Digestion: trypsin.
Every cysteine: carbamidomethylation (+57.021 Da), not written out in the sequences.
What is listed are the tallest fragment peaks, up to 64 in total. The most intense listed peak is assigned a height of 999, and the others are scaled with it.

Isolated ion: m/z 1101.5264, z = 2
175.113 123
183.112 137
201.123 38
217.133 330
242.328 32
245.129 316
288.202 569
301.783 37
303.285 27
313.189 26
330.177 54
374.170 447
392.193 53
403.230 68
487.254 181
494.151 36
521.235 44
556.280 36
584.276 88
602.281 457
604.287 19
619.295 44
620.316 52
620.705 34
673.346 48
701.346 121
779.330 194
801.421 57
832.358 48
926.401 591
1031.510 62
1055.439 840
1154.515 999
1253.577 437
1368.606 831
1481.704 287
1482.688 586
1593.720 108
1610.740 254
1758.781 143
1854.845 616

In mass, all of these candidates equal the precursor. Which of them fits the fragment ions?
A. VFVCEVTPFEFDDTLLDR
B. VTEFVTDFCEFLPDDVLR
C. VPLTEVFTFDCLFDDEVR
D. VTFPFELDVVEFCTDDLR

Best fit: D
Per candidate, the matched b and y ions number 1 for A, 2 for B, 1 for C and 13 for D.

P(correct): 99%
Interpreted peaks: y(2) (288.202), y(3) (403.230), y(5) (619.295), y(6) (779.330), y(7) (926.401), y(8) (1055.439), y(9) (1154.515), y(10) (1253.577), y(11) (1368.606), y(12) (1481.704), y(13) (1610.740), y(15) (1854.845), b(2) (201.123), y(5)-NH3 (602.281), y(13)-NH3 (1593.720), b(2)-H2O (183.112), b(3)-H2O (330.177), int FP-CO (217.133), int FP (245.129), int PFE (374.170), int FPF (392.193), int PFEL (487.254), int FPFE (521.235), int PFELDV (701.346)